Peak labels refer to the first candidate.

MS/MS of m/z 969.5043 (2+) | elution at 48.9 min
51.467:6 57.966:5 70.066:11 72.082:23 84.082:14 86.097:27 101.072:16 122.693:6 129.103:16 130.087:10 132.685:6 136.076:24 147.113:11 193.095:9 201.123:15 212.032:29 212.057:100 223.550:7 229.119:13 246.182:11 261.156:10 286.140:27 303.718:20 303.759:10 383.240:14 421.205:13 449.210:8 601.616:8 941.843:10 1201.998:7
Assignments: 147.113 [y1], 246.182 [y2], 383.240 [y3], 229.119 [b2], 286.140 [b3], 449.210 [b4], 129.103 [y1-H2O], 130.087 [y1-NH3], 201.123 [a2], 70.066 [immonium P], 72.082 [immonium V], 84.082 [immonium K-NH3], 86.097 [immonium L/I], 101.072 [immonium Q], 136.076 [immonium Y]
First choice: DLGYQSGLVPEPAEVHVK
Reliability: highly likely
Close rivals: n/a
Modified residues: none | Monoisotopic mass: 1936.9894 Da | Precursor error: +2.4 ppm | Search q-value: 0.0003 | Observed mass: 1936.994 Da | Order taken from the database: D1-L2, Q5-V15

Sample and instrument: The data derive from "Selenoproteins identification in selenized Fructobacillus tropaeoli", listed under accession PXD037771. Organism: Fructobacillus tropaeoli. Sample details: strain: CRL 2034; material: cell-free extract; medium: MRSf; time: 24 h growth; extract: size-exclusion chromatography selenium peak fraction, trypsin digest. The digestion used trypsin. The peptide ions were fragmented by HCD; the mass spectrometer was Q Exactive HF.